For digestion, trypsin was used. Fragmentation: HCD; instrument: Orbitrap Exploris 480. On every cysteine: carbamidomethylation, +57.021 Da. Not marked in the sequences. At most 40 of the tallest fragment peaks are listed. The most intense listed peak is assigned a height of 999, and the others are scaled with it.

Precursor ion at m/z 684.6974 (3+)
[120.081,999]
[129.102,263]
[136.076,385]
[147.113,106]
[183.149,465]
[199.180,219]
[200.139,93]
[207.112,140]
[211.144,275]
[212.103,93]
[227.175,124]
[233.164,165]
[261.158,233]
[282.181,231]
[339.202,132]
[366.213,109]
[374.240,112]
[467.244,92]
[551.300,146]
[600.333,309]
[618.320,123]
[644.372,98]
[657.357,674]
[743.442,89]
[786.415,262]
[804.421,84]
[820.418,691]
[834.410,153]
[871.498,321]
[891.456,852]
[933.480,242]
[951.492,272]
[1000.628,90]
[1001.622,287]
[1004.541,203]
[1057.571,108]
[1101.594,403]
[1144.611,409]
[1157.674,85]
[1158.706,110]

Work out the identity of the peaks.
| m/z | ion |
|---|---|
| 147.113 | y1 |
| 374.240 | y3 |
| 600.333 | y5 |
| 657.357 | y6 |
| 820.418 | y7 |
| 891.456 | y8 |
| 1004.541 | y9 |
| 1101.594 | y10 |
| 551.300 | y10++ |
| 261.158 | b2 |
| 618.320 | b6 |
| 804.421 | b8 |
| 951.492 | b9 |
| 129.102 | y1-H2O |
| 786.415 | b8-H2O |
| 933.480 | b9-H2O |
| 1144.611 | b11-NH3 |
| 233.164 | a2 |
| 183.149 | internal PI-CO |
| 211.144 | internal PI |
| 282.181 | internal PIA |
| 120.081 | imm(F) |
| 136.076 | imm(Y) |

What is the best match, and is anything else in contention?
IFGTQAVSFPIAYGPELNK - 99%

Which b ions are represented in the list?
b2, b6, b8 and b9.